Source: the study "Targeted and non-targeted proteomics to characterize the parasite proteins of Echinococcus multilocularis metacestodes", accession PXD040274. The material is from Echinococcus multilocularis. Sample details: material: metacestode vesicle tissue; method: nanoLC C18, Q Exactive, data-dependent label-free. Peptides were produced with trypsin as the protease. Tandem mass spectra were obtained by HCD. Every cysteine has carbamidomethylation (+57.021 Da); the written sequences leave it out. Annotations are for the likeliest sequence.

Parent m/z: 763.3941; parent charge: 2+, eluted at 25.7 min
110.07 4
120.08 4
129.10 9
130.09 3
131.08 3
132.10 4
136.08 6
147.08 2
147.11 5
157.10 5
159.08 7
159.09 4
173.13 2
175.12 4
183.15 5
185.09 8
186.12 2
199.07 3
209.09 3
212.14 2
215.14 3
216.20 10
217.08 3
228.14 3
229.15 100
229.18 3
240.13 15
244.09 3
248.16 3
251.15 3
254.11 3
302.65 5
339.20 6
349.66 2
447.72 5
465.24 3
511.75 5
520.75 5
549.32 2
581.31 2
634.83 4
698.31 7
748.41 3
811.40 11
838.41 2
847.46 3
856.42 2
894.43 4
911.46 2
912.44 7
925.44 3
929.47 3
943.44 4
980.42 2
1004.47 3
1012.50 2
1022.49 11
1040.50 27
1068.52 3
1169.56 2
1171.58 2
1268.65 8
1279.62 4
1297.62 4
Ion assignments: 132.10 y1; 229.15 y2; 1171.58 y11; 1268.65 y12; 634.83 y12^2; 159.08 b2; 1068.52 b11; 1169.56 b12; 1297.62 b13; 339.20 y3-H2O; 240.13 b3-H2O; 1279.62 b13-H2O; 131.08 a2; 157.10 PS-CO internal; 185.09 PS internal; 215.14 LT internal; 251.15 HL internal; 110.07 Imm-H
Proposed peptide: ASVPSSSTTHLTQPI [secure]
Modified residues: none; Formula: C65H108N18O24; Calculated monoisotopic mass: 1524.7784 Da; Explained intensity: 47%; Backbone bonds with an ion: 7 of 14; Source protein: Tumor protein d52 (EmuJ_000361900, A0A068Y339); Protein positions: 153-167; Organism: Echinococcus multilocularis; Precursor neutral mass: 1524.774 Da